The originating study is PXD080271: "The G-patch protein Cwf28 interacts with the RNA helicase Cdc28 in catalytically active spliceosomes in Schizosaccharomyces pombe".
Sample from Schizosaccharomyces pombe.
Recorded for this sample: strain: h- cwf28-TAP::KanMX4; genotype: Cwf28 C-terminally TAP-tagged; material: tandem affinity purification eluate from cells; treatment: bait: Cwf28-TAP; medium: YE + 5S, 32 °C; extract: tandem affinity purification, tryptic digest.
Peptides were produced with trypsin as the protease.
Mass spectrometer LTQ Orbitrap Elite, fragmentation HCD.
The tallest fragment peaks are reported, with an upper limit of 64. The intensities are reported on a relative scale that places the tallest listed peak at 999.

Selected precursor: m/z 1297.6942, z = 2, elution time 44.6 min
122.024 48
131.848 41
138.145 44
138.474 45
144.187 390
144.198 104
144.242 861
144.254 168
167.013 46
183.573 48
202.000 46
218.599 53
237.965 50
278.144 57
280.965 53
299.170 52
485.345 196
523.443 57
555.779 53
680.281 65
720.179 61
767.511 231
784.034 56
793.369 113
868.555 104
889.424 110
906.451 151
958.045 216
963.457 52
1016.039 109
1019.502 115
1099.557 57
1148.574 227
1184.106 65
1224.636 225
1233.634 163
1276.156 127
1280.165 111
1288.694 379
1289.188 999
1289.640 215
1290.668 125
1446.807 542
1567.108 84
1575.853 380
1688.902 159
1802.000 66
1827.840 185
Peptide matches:
- LNSSYDLLIEPQSHETPGKPLKK, 0.90
Molecular formula: C116H188N30O37 | Precursor mass error: -0.5 ppm | Explained intensity: 56% | Cleavages seen: 10 of 22 | Protein: Pre-mRNA-splicing factor ATP-dependent RNA helicase-like protein cdc28 (cdc28, Q10752) | Observed mass: 2593.374 Da | Order not shown by the fragments: L1-N2, S3-D6, P11-E15, P17-K19, P20-K22
Identified fragments: y4 485.345, y7 767.511, y8 868.555, y13 1446.807, y14 1575.853, y15 1688.902, y16 1802.000, y17^2 958.045, y21^2 1184.106, b6 680.281, b7 793.369, b8 906.451, b10 1148.574, b16 1827.840, b22^2 1224.636, b8-NH3 889.424, parent-H2O^2 1288.694, parent-NH3^2 1289.188